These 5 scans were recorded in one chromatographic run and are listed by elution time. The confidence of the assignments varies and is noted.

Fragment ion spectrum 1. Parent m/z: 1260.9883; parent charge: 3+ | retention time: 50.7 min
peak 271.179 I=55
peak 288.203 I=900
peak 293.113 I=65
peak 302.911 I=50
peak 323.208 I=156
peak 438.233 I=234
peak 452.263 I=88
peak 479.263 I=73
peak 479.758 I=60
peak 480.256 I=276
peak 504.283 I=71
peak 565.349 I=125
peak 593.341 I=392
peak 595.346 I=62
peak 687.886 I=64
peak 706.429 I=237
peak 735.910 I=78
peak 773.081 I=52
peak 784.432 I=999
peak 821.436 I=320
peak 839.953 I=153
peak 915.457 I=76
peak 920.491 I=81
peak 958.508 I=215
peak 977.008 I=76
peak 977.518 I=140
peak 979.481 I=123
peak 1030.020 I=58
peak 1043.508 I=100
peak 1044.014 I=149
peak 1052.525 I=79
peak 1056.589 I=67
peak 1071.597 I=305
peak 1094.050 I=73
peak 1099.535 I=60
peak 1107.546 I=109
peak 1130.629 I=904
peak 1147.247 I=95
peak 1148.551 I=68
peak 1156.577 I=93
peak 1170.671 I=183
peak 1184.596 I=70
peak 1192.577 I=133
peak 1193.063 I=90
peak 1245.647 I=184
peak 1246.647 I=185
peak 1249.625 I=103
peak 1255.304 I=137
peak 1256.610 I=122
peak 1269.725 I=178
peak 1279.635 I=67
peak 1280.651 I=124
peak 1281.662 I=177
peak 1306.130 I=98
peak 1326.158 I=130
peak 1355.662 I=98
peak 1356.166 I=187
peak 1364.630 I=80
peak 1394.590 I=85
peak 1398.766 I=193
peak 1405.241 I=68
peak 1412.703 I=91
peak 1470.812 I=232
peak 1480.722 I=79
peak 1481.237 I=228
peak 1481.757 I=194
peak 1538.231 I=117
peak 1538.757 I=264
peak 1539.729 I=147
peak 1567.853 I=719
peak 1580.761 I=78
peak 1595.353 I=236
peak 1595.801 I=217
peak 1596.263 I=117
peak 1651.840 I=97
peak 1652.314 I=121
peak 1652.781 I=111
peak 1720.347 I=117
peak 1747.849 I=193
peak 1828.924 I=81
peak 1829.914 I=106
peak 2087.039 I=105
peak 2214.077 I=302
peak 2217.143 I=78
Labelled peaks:
288.203 → y2 +LR
504.283 → y4 +TD
920.491 → y8
1130.629 → y10 +PL
1245.647 → y11 +D
1470.812 → y13 +PK
735.910 → y13(2+)
1567.853 → y14 +P
784.432 → y14(2+)
977.008 → y17(2+) +EQQ
1256.610 → y22(2+)
1306.130 → y23(2+) +V
1355.662 → y24(2+) +V
1480.722 → y26(2+) +HI
1538.231 → y27(2+) +N[Deamidated]
480.256 → b4
593.341 → b5 +L
706.429 → b6 +I
821.436 → b7 +N[Deamidated]
958.508 → b8 +H
479.758 → b8(2+)
1071.597 → b9 +I
1170.671 → b10 +V
1269.725 → b11 +V
1398.766 → b12 +E
1828.924 → b16
979.481 → b17(2+) +E
1043.508 → b18(2+) +Q
2214.077 → b19 +Q
1107.546 → b19(2+)
1326.158 → b23(2+)
271.179 → y2-NH3
839.953 → y15-NH3(2+)
1580.761 → b28-H2O(2+)
452.263 → a4
565.349 → a5
1255.304 → prec-NH3(3+)
323.208 → PPK internal
438.233 → PPKD internal
479.263 → HLIN[Deamidated] internal
977.518 → y17(2+) M+1
1044.014 → b18(2+) M+1
1246.647 → y11 M+1
1356.166 → y24(2+) M+1
1829.914 → b16 M+1
Peptide: TLQHLIN[Deamidated]HIVVEGEEDEQQPPKDPLVSMVTDLR
Reliability: fairly high
Other possibilities: none close

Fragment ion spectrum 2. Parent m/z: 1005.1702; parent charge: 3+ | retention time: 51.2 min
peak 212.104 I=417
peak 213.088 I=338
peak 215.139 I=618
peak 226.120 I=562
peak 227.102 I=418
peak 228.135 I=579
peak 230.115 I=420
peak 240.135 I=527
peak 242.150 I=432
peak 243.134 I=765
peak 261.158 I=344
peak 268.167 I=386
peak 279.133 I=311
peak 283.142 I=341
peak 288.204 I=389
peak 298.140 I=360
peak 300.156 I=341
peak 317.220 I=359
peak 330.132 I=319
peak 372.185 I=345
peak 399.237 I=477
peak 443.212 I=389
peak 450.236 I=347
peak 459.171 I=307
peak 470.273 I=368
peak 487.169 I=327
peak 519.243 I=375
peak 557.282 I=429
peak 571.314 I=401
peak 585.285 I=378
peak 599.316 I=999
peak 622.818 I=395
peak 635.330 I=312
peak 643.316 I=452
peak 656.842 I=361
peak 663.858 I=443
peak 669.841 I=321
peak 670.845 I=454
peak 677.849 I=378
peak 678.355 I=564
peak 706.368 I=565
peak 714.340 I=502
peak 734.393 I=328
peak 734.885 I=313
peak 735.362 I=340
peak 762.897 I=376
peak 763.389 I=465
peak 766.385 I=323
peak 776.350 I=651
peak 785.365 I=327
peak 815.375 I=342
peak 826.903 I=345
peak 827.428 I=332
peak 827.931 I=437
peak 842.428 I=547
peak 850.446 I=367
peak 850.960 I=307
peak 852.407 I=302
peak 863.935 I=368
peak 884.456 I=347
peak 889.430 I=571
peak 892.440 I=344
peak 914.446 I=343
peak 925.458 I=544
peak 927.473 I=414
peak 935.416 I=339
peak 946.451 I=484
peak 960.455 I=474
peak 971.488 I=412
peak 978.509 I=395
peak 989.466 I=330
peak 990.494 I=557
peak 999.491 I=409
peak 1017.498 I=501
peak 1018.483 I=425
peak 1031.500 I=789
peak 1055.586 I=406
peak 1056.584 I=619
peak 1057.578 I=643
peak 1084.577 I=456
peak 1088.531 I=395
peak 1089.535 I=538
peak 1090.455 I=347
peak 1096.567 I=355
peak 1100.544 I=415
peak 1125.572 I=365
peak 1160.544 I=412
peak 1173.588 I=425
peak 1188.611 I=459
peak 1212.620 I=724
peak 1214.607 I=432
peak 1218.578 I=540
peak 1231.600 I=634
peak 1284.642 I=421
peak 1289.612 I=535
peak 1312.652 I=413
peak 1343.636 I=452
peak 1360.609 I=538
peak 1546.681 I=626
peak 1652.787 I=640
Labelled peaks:
261.158 → y2 +NK
519.243 → y4 +EE
776.350 → y6 +EQ
889.430 → y7 +L
960.455 → y8 +A
1031.500 → y9 +A
1160.544 → y10 +E
1231.600 → y11 +A
1360.609 → y12 +E
1546.681 → y13 +E[Carbamidomethyl]
399.237 → b3 +RLE
470.273 → b4 +A
599.316 → b5 +E
300.156 → b5(2+)
842.428 → b7 +KD
971.488 → b8 +E
1084.577 → b9 +L
1212.620 → b10 +Q
677.849 → b12(2+) +AA
734.393 → b13(2+) +L
827.428 → b14(2+) +E[Carbamidomethyl]
927.473 → b16(2+) +EA
1312.652 → b23(2+)
372.185 → y3-H2O
1018.483 → b18-H2O(2+)
999.491 → prec-NH3(3+)
330.132 → EAE internal
443.212 → LEAE internal
678.355 → b12(2+) M+1
827.931 → b14(2+) M+1
Peptide: RLEAEKDELQAALE[Carbamidomethyl]EAEAALEQEENK
Reliability: medium
Other possibilities: none close

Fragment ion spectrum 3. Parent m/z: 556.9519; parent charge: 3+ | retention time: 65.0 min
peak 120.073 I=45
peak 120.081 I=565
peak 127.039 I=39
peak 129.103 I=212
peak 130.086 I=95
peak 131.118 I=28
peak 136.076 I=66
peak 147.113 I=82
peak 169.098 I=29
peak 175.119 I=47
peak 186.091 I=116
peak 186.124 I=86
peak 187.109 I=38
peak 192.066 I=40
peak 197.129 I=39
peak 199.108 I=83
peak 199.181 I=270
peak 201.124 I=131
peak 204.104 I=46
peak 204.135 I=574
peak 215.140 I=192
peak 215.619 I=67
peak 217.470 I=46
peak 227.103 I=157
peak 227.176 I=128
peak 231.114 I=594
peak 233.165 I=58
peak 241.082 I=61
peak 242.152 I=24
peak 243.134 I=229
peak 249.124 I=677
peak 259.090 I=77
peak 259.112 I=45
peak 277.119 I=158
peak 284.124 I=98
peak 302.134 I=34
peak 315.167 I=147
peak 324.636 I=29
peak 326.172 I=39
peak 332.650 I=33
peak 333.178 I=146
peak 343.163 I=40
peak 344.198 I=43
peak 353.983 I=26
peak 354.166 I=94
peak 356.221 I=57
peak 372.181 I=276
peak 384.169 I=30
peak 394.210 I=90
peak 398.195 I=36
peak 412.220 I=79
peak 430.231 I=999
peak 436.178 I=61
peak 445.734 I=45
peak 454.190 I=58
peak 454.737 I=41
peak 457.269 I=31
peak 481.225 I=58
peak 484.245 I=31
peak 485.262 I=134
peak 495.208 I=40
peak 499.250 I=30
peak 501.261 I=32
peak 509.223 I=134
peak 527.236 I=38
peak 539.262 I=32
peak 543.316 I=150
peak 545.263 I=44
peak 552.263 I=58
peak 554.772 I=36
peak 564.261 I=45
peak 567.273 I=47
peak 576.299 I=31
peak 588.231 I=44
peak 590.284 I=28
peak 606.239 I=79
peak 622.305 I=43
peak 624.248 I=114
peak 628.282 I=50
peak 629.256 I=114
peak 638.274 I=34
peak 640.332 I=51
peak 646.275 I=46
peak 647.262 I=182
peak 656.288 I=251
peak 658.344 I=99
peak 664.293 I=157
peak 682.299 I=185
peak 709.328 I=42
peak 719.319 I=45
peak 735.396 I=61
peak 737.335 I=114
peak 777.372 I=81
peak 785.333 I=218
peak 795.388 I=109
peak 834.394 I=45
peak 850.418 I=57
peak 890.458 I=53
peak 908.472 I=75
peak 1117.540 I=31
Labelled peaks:
147.113 → y1 +K
204.135 → y2 +G
333.178 → y3 +E
430.231 → y4 +P
215.619 → y4(2+)
543.316 → y5 +L
682.299 → y6 +D[Cation:Al]
795.388 → y7 +L
398.195 → y7(2+)
908.472 → y8 +L
454.737 → y8(2+)
640.332 → y11(2+) +LEE
277.119 → b2 +EF
129.103 → y1-H2O
130.086 → y1-NH3
186.124 → y2-H2O
187.109 → y2-NH3
315.167 → y3-H2O
412.220 → y4-H2O
664.293 → y6-H2O
332.650 → y6-H2O(2+)
777.372 → y7-H2O
890.458 → y8-H2O
445.734 → y8-H2O(2+)
259.112 → b2-H2O
249.124 → a2
199.108 → PE-CO internal
199.181 → LL-CO internal
215.140 → LE-CO internal
227.103 → PE internal
227.176 → LL internal
243.134 → LE internal
284.124 → PEG internal
356.221 → LLE internal
485.262 → LLEE internal
495.208 → ELLD[Cation:Al] internal
120.081 → Imm-F
Peptide: EFLLEELLDLPEGK, carrying an aluminium ion in place of three protons (+23.958 Da) at an undetermined site
Reliability: fairly high
Other possibilities: none close

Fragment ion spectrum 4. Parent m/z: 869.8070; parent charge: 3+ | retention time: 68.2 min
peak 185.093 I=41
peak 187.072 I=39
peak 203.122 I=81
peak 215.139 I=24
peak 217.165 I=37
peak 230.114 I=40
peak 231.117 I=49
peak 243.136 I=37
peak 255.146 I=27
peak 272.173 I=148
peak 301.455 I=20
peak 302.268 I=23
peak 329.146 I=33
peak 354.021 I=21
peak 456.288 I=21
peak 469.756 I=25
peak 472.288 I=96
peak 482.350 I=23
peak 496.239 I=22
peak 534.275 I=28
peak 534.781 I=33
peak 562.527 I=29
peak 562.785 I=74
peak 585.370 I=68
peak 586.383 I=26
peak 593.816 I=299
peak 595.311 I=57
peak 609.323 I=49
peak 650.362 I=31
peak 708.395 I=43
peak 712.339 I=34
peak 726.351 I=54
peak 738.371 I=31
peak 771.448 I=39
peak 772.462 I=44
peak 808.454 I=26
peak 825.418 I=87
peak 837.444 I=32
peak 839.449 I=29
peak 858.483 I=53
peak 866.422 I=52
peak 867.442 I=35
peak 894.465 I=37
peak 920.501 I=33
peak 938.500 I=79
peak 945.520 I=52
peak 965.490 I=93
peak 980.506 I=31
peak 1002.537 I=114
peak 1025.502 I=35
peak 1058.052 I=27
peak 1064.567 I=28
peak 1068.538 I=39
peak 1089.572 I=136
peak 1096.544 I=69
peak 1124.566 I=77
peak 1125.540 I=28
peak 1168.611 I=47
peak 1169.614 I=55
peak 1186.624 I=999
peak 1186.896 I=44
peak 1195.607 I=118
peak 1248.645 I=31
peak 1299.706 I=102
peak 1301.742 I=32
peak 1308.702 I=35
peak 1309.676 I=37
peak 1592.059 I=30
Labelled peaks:
272.173 → y2 +PR
472.288 → y4 +SL
585.370 → y5 +L
771.448 → y6 +W
858.483 → y7 +S
945.520 → y8 +S
1002.537 → y9 +G
1089.572 → y10 +S
1186.624 → y11 +P
593.816 → y11(2+)
1299.706 → y12 +L
650.362 → y12(2+)
231.117 → b2 +VM
712.339 → b7
825.418 → b8 +L
938.500 → b9 +L
1124.566 → b11 +EG
1195.607 → b12 +A
1308.702 → b13 +I
255.146 → y2-NH3
1168.611 → y11-H2O
920.501 → b9-H2O
203.122 → a2
185.093 → PS internal
187.072 → EG internal
215.139 → EL-CO internal
243.136 → EL internal
329.146 → PSGS internal
1169.614 → y11-H2O M+1
Peptide: VMVD[Dehydrated]GVELLEGAILPSGSSWLSLPR
Reliability: medium
Other possibilities: VMVDGVE[Dehydrated]LLEGAILPSGSSWLSLPR (very low)
The fragments leave the site open.

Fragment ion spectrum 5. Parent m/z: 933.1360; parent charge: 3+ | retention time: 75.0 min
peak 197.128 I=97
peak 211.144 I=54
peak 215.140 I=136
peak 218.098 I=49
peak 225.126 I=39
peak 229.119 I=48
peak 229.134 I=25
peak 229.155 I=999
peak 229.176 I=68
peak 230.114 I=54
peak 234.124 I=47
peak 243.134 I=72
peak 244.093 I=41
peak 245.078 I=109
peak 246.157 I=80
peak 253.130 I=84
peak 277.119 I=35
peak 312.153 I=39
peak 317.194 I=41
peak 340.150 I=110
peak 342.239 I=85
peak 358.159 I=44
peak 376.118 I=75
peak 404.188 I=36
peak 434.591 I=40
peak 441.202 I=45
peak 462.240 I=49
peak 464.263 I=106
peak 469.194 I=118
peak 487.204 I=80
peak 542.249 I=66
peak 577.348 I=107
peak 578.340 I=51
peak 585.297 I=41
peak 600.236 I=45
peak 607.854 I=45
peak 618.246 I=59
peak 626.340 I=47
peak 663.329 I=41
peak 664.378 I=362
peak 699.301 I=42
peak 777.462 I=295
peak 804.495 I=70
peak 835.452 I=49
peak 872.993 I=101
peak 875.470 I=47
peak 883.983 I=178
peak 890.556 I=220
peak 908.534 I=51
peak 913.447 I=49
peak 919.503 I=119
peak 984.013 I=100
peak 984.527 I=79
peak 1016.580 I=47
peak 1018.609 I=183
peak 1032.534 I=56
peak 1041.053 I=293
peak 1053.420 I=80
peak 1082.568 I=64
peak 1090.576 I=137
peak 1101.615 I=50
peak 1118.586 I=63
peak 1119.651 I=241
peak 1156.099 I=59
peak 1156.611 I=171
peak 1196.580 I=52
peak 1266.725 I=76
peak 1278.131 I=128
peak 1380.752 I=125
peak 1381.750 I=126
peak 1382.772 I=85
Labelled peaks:
246.157 → y2 +AR
317.194 → y3 +A
464.263 → y4 +F
577.348 → y5 +L
664.378 → y6 +S
777.462 → y7 +L
890.556 → y8 +L
1018.609 → y9 +Q
1119.651 → y10 +T
1266.725 → y11 +F
1380.752 → y12 +N
872.993 → y16(2+)
984.013 → y18(2+) +E[Cation:Na]A
1041.053 → y19(2+) +N
1090.576 → y20(2+) +V
1156.099 → y21(2+) +M
1278.131 → y23(2+) +DE
243.134 → b2 +EL
358.159 → b3 +D
487.204 → b4 +E
618.246 → b5 +M
1053.420 → b9
1032.534 → y19-NH3(2+)
225.126 → b2-H2O
340.150 → b3-H2O
469.194 → b4-H2O
600.236 → b5-H2O
699.301 → b6-H2O
215.140 → a2
211.144 → PI internal
229.119 → LD internal
230.114 → TQ internal
245.078 → DE internal
376.118 → DEM internal
1381.750 → y12 M+1
Peptide: ELDEMVNEAPGPINFTQLLSLFAAR, carrying a sodium ion in place of a proton (+21.982 Da) at an undetermined site
Reliability: fairly high
Other possibilities: none close

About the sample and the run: Sample conditions: material: dried whole insect powder. The sample was digested using trypsin. Mass spectrometer: Q Exactive HF.